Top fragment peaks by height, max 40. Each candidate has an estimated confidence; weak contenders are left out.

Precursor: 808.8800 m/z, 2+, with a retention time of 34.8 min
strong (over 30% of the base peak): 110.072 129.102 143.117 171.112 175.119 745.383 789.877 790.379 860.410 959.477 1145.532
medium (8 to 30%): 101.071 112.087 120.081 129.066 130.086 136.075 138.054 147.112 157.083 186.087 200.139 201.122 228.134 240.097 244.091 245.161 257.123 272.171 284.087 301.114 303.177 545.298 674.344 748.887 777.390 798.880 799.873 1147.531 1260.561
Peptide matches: {"VAGQDGEVDAEELQR as its M+1 isotope": "85%"}
Modifications: none; Chemical formula: C65H106N20O28; Theoretical neutral mass: 1614.7485 Da; Bonds covered: 11 of 14; From protein: Grancalcin (GCA, P28676); Protein positions: 61-75; Protein's organism: Homo sapiens; Observed mass: 1615.745 Da (M+1 peak); Order taken from the database: V1-A2, G6-E7, E12-L13
Matched peaks: 175.119 is y1, 303.177 is y2, 545.298 is y4, 674.344 is y5, 745.383 is y6, 860.410 is y7, 959.477 is y8, 1145.532 is y10, 1260.561 is y11, 171.112 is b2, 228.134 is b3, 143.117 is a2, 200.139 is a3, 799.873 is p-NH3^2, 129.066 is internal AG, 186.087 is internal GQ, 244.091 is internal QD, 257.123 is internal AGQ, 301.114 is internal GQD, 101.071 is immonium Q, 112.087 is immonium R-NH3

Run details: The origin of the sample is Homo sapiens. The sample: material: peripheral blood mononuclear cells; treatment: inflammatory stimulation; extract: cytoplasmic protein fraction; method: Q Exactive, shotgun LC-MS/MS. Acquired with HCD fragmentation.